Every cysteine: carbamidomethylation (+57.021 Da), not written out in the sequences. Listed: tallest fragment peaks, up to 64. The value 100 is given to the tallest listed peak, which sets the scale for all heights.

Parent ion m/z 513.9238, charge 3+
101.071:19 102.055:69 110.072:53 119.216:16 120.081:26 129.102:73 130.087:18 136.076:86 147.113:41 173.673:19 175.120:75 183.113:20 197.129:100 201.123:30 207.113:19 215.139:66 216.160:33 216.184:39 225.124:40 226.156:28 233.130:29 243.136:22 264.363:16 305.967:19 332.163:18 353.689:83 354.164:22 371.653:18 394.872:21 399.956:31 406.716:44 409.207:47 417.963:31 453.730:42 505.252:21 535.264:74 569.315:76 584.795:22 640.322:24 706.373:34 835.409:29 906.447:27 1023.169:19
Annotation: 102.055 is a1 | 110.072 is imm(H) | 136.076 is imm(Y) | 175.120 is y1 | 183.113 is SL-H2O internal | 201.123 is SL internal | 215.139 is a2 | 225.124 is b2-H2O | 243.136 is b2 | 353.689 is y6^2 | 354.164 is b3-H2O | 409.207 is y7-H2O^2 | 453.730 is y8^2 | 535.264 is y9^2 | 569.315 is y5 | 584.795 is y10^2 | 640.322 is y11-H2O^2 | 706.373 is y6 | 835.409 is y7 | 906.447 is y8
Call: ELEVYAEHGSLHR - 99%
Modifications: none
Chemical formula: C67H102N20O22
Explained intensity: 57%
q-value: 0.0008
From protein: Trehalose-phosphatase (H312_02554, A0A059EZB2)

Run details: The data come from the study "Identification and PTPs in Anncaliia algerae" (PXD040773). Sample species: Anncaliia algerae. The sample: material: purified polar tubes from germinated spores; extract: total extract: 2.5% SDS with 100 mM DTT. The proteins were cleaved with trypsin. The measurements used Q Exactive HF as the mass spectrometer and HCD for fragmentation.